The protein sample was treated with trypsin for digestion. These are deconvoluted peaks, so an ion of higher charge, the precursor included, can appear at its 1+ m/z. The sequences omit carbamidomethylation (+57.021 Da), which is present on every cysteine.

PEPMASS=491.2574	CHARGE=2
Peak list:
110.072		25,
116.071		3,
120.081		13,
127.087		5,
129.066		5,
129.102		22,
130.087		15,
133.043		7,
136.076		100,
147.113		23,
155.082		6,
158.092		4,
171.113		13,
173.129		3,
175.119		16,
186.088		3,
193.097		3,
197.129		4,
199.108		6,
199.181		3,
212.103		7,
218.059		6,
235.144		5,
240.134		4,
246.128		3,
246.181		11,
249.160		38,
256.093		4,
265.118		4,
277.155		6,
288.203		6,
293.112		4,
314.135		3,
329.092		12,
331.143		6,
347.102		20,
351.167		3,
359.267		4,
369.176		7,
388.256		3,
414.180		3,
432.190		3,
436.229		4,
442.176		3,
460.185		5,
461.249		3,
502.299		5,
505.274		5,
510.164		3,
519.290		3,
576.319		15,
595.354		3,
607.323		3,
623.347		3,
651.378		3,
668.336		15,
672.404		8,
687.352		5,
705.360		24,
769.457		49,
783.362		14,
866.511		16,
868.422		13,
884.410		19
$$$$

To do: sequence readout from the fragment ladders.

Converting the precursor at m/z 491.2574 (2+) to neutral mass gives 980.500 Da.

Start at 19.018 (water plus a proton) and follow the y series from the C-terminus:
y1 147.113: +128.095 = K
y2 246.181: +99.068 = V
y3 359.267: +113.086 = L/I
y5 576.319: +217.052 = possibly C(+57.02) + G (order not shown)
y6 705.360: +129.041 = E
y7 868.422: +163.062 = Y
Last y -> MH+ (whole peptide): 113.09 = L/I

These singly charged ions give only part of the sequence: LYE[217.052]LVK. Read L as L or I.

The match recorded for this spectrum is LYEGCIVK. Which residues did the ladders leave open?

Gap 217.052 -> GC(+57.02) (217.052)
Total: 980.500 Da calculated, 980.500 Da from the precursor.

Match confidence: high, 99%
Peak assignments:
136.076 imm(Y)
249.160 a2
705.360 y6
147.113 y1
129.102 y1-H2O
347.102 int. EGC
130.087 y1-NH3
576.319 y5
868.422 y7
329.092 int. EGC-H2O
246.181 y2
133.043 imm(C(cam))
331.143 int. GCI
277.155 b2
460.185 int. EGCI
687.352 y6-H2O
359.267 y3
510.164 int. YEGC